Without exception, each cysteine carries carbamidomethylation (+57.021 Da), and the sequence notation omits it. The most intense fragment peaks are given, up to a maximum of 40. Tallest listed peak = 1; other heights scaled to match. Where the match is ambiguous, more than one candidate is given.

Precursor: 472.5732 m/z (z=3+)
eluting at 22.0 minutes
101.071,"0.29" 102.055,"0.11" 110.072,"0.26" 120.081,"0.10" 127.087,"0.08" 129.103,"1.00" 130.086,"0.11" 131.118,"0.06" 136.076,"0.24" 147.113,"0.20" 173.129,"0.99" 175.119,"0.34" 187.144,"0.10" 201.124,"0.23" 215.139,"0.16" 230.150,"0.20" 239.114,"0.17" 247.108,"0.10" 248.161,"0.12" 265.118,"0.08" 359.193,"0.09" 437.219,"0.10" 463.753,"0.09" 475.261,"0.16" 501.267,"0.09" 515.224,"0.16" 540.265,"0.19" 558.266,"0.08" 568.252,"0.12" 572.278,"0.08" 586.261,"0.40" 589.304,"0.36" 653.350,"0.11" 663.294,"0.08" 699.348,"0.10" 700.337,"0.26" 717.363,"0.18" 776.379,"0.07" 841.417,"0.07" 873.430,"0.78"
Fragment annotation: 586.261 [b5], 589.304 [y5], 175.119 [y1], 101.071 [immonium Q], 110.072 [immonium H], 700.337 [y6-NH3], 717.363 [y6], 239.114 [b2], 475.261 [y4], 515.224 [b4], 568.252 [b5-H2O], 102.055 [immonium E], 699.348 [b6], 120.081 [immonium F], 572.278 [y5-NH3], 558.266 [a5]
Peptide candidates:
1. HTFEALQNSNVR (secure)
Modifications: none
Formula: C60H94N20O20
Calculated monoisotopic mass: 1414.6953 Da
Precursor error: +1.7 ppm
Share of listed intensity explained: 37%
Backbone bonds with an ion: 7 of 11
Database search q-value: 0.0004
Source protein: Switch-associated protein 70-like (LOC116303334, A0A6P8IQN5)

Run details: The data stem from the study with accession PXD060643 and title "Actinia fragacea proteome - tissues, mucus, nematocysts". Organism: Actinia fragacea. Sample details: extract: SDT buffer protein extract, trypsin digest. The proteins had been digested by trypsin. Fragmentation: HCD; instrument: Q Exactive HF.